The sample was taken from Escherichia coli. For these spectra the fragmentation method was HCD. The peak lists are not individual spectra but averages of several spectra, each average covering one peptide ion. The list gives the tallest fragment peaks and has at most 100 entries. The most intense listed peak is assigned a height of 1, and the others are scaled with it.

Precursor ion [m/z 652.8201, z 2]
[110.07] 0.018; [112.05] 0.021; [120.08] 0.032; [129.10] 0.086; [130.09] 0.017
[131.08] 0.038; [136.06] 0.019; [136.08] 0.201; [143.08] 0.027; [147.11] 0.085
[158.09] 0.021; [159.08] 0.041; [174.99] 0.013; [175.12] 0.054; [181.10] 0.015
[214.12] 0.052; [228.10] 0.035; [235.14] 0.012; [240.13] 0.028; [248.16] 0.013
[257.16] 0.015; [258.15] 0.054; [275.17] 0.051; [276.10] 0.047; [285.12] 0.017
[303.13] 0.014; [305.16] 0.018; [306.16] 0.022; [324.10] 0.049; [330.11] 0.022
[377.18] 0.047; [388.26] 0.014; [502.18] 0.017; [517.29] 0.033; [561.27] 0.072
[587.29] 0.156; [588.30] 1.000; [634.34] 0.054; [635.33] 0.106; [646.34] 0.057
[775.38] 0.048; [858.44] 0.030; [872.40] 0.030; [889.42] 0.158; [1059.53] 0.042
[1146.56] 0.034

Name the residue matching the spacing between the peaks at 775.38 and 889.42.
Spacing 114.04 -> asparagine (N), residue mass 114.04.

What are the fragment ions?
147.11 y1, 275.17 y2, 388.26 y3, 517.29 y4, 646.34 y5, 775.38 y6, 889.42 y7, 1059.53 y9, 1146.56 y10, 159.08 b2, 303.13 b4, 129.10 y1-H2O, 130.09 y1-NH3, 257.16 y2-H2O, 258.15 y2-NH3, 872.40 y7-NH3, 228.10 b3-H2O, 285.12 b4-H2O, 131.08 a2, 502.18 int NED(me)E

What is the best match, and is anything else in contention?
ASSGLNED(me)EIQK (fairly high) / ASSGLNEDE(me)IQK (very low) / ASSGLNE(me)DEIQK (very low)
Localization is not certain.